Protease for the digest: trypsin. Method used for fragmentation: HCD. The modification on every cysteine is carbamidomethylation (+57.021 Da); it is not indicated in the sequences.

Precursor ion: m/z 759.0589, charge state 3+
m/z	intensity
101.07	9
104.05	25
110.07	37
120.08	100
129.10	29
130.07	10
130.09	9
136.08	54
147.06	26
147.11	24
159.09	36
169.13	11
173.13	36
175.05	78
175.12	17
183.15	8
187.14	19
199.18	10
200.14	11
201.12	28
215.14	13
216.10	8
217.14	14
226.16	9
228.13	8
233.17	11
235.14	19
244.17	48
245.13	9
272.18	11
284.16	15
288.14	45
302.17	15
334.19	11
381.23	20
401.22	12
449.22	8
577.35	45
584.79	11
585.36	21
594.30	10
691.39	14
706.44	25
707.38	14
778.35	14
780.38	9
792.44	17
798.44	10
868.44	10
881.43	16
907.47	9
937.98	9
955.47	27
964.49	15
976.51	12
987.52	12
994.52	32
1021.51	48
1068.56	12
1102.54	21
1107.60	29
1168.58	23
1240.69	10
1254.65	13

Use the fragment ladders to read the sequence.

The neutral mass calculated from the precursor m/z 759.0589 and charge 3+ is 2274.155 Da.

For the y series, read from the C-terminus and start from water plus a proton (19.018):
y1 147.11: +128.09 = K
y2 244.17: +97.06 = P
y3 381.23: +137.06 = H
y5 577.35: +196.12 = a gap that fits P + V (order open)
y6 691.39: +114.04 = N
y7 792.44: +101.05 = T
y8 907.47: +115.03 = D
y9 964.49: +57.02 = G
y10 1021.51: +57.02 = G
y11 1168.58: +147.07 = F
How far from the last y ion to MH+? 1106.58 = a gap of unknown composition

The b ions, taken from the N-terminus, build up from a proton (1.007):
b? 175.05: +174.04 = a gap of unknown composition
b? 288.14: +113.09 = L/I
b? 401.22: +113.08 = L/I
b? 780.38: +379.16 = a gap of unknown composition
b? 881.43: +101.05 = T
b? 994.52: +113.09 = L/I
b? 1107.60: +113.08 = L/I

Partial sequence: [174.04]LL[379.16]TLLFGGDTN[196.12]HPK. L is written for L/I.

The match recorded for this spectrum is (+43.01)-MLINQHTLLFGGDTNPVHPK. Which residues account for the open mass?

174.04 Da is (+43.01)-M, whose residues add up to 174.046.
379.16 Da is NQH, whose residues add up to 379.160.
196.12 Da is PV, whose residues add up to 196.121.
Total: 2274.158 Da calculated, 2274.155 Da from the precursor.

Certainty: confident
Marked peaks: 101.07 is imm(Q); 104.05 is imm(M); 110.07 is imm(H); 120.08 is imm(F); 129.10 is y1-H2O; 130.09 is y1-NH3; 147.06 is a1; 147.11 is y1; 175.05 is b1; 187.14 is internal-TL-CO; 200.14 is internal-IN-CO; 215.14 is internal-TL; 216.10 is internal-TN; 226.16 is y2-H2O; 228.13 is internal-IN; 244.17 is y2; 288.14 is b2; 334.19 is internal-PVH; 381.23 is y3; 401.22 is b3; 577.35 is y5; 584.79 is y11++; 691.39 is y6; 780.38 is b6; 792.44 is y7; 881.43 is b7; 907.47 is y8; 937.98 is y17++; 964.49 is y9; 976.51 is b8-H2O; 994.52 is b8; 1021.51 is y10; 1107.60 is b9; 1168.58 is y11